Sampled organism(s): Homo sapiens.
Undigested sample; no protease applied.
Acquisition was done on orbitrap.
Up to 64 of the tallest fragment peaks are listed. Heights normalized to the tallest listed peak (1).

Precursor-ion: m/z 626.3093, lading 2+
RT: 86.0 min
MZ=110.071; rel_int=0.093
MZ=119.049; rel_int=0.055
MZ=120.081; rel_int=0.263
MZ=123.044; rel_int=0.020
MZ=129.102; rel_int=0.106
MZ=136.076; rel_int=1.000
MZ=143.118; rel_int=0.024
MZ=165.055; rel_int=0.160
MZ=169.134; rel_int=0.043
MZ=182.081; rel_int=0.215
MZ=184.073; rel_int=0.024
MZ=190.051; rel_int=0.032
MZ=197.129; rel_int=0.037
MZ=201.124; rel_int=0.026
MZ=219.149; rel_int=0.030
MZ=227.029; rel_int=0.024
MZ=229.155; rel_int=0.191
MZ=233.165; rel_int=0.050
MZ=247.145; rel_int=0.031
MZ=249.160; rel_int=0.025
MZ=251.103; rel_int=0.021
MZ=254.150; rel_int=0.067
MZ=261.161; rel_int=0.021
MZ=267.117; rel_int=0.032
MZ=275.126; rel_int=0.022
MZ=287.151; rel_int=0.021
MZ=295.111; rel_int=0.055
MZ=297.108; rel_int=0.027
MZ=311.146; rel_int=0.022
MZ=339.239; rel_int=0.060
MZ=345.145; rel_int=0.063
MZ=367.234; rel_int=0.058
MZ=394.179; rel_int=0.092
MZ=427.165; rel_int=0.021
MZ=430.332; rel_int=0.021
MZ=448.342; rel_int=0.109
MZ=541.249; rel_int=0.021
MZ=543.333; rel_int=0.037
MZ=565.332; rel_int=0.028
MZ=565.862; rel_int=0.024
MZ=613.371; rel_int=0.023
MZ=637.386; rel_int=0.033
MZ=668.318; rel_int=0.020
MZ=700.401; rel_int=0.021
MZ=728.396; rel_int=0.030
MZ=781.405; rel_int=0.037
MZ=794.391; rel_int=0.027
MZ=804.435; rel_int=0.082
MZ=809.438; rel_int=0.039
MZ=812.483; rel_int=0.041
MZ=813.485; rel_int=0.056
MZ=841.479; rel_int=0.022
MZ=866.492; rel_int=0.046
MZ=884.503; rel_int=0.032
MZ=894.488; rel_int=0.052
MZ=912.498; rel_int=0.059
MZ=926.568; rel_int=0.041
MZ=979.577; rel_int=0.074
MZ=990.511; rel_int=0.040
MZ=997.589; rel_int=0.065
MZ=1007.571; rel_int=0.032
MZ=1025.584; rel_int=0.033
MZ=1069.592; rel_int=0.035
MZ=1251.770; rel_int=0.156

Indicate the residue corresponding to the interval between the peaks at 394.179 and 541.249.
Difference 147.070, in line with phenylalanine (F) (residue mass 147.068).

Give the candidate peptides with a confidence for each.
VFM[Oxidation]FPVGLYY - confident

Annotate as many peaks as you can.
immonium F 120.08; immonium Y 136.08; y(1) 182.08; a(2) 219.15; b(2) 247.15; int(PVG) 254.15; y(2) 345.15; int(PVGL) 367.23; b(3) 394.18; b(4) 541.25; b(7) 794.39

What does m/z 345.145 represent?
The peak at m/z 345.145 is y(2): the last 2 residues (YY), charge 1+.